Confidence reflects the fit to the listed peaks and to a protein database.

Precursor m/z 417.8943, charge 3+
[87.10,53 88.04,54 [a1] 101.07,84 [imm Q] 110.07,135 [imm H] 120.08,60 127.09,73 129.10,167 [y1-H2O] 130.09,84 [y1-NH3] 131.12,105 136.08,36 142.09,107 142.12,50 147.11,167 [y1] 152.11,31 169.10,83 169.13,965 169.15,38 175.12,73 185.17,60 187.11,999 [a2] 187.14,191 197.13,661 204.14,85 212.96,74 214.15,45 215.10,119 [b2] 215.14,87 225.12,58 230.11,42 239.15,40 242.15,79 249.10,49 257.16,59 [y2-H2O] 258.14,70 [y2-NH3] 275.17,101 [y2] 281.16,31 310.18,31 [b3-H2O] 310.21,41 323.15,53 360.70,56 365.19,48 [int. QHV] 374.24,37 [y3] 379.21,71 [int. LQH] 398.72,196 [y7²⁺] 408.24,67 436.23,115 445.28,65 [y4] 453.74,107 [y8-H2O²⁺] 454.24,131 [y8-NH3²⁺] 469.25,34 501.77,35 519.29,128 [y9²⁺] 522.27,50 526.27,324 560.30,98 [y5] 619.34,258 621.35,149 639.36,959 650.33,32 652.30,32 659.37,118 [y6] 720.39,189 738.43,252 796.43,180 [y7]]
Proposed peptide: DVLQHVDAVQK, near certain
Theoretical neutral mass: 1250.6619 Da | Error: -0.7 ppm | Explained intensity: 36% | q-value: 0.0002 | Order not fixed by the main ion series: D1-V2, L3-Q4

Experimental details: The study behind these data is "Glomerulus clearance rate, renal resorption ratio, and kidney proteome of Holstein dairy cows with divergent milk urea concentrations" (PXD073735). The sample was prepared from Bos taurus. Recorded for this sample: strain: German Holstein; material: kidney cortex and medulla; medium: total mixed ration, 15% crude protein. The protease used was trypsin. Instrument for these spectra: Q Exactive HF.